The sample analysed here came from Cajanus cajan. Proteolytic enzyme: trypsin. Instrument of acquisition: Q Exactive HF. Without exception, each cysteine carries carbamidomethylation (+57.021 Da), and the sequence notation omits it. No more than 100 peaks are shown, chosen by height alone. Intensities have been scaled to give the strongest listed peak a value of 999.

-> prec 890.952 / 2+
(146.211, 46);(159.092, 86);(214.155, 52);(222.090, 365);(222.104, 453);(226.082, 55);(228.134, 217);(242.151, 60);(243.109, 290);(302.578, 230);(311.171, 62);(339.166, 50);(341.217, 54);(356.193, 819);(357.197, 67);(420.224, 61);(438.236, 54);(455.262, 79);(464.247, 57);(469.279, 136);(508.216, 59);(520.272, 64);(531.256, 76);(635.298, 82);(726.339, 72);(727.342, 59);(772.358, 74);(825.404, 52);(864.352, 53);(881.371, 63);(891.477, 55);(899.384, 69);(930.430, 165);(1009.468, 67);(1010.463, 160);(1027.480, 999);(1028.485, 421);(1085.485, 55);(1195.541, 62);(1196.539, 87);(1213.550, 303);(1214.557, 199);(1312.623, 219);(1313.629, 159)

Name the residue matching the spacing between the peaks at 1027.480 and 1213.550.
Gap 186.070: tryptophan (W), residue mass 186.079.

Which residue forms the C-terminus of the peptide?
Lysine, written K.

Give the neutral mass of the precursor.
1779.889 Da, calculated as (m/z − 1.00728) × 2.

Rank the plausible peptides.
1. INQIVWPGTHDSATNK [0.99]

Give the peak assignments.
520.272 y5, 635.298 y6 +D, 772.358 y7 +H, 930.430 y9 +GT, 1027.480 y10 +P, 1213.550 y11 +W, 1312.623 y12 +V, 228.134 b2 +IN, 356.193 b3 +Q, 469.279 b4 +I, 1009.468 y10-H2O, 1195.541 y11-H2O, 1196.539 y11-NH3, 825.404 y15-H2O++, 339.166 b3-NH3, 214.155 internal QI-CO, 242.151 internal QI, 243.109 internal NQ, 341.217 internal QIV, 455.262 internal NQIV, 508.216 internal PGTHD, 159.092 Imm-W, 357.197 b3 isotope, 1028.485 y10 isotope, 1214.557 y11 isotope, 1313.629 y12 isotope

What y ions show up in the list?
y5, y6, y7, y9, y10, y11 and y12.

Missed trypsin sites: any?
Zero.